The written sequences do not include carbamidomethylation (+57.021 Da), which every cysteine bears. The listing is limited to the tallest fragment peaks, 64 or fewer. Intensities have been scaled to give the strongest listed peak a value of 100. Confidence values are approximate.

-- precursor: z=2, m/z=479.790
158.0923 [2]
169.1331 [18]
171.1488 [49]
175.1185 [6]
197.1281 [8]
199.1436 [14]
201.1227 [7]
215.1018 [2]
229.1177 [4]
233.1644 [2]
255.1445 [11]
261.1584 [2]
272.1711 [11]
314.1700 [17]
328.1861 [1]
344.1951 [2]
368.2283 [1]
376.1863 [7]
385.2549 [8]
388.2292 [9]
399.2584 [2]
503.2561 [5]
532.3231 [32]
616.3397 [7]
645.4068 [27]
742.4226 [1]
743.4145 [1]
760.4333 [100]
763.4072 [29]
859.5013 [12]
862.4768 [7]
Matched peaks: 175.1185 [y1] | 272.1711 [y2] | 385.2549 [y3] | 532.3231 [y4] | 645.4068 [y5] | 760.4333 [y6] | 859.5013 [y7] | 199.1436 [b2] | 314.1700 [b3] | 158.0923 [y1-17] | 255.1445 [y2-17] | 368.2283 [y3-17] | 742.4226 [y6-18] | 171.1488 [a2] | 201.1227 [int. DI-28] | 215.1018 [int. VD] | 229.1177 [int. DI] | 233.1644 [int. IF-28] | 261.1584 [int. IF] | 328.1861 [int. VDI] | 376.1863 [int. DIF]
Putative peptide: VVDIFIPR
Probability correct: 99%
Could also be: none
Mods: none | Cleavages seen: 7 of 7 | Measured neutral mass: 957.565 Da

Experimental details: Taxonomy: Nicotiana benthamiana. Sample details: material: leaf; treatment: AZD-8055 (TOR inhibitor); dose: 10 µM. The proteins had been digested by trypsin. Instrument: Q Exactive (fragmentation by HCD).